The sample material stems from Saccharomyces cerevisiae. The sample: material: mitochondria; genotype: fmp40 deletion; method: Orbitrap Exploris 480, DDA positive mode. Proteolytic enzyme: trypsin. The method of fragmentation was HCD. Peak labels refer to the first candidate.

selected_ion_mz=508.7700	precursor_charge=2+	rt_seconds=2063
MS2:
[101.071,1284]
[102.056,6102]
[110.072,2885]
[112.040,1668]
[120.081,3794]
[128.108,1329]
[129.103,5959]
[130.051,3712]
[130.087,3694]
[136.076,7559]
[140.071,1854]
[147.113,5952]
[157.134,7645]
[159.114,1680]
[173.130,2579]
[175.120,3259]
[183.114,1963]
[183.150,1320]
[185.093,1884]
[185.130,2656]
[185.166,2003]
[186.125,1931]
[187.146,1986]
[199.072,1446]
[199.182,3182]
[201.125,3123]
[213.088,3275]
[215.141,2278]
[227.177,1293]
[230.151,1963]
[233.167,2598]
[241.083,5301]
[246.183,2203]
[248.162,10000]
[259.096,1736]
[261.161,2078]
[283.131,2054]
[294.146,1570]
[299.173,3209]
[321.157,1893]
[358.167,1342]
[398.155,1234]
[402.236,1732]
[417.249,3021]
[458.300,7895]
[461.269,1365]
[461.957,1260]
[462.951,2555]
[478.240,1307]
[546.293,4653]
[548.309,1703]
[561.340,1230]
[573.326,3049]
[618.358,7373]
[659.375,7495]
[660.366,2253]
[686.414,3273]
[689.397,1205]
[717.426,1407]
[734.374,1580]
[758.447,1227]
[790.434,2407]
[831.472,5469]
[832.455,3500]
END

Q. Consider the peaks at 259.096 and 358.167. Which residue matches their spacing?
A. For a gap of 99.071, the match is valine (V), with residue mass 99.068.

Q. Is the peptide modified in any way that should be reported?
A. Yes. To be listed: acetylation on the N-terminus.

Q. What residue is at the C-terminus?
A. Lysine, symbol K.

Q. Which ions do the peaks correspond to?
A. y1+ 147.113; y2+ 246.183; y4+ 417.249; y5+ 546.293; y6+ 659.375; y7+ 758.447; b1+ 130.051; b2+ 259.096; b3+ 358.167; y1-H2O+ 129.103; y1-NH3+ 130.087; b2-H2O+ 241.083; a1+ 102.056

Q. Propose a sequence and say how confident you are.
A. (+42.01)-SEVIEGNVK
Probability correct: 99%
Next best: none close

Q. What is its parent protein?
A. FK506-binding protein 1 (FPR1, P20081), residues 2 to 10.

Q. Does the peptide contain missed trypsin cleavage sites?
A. It has none.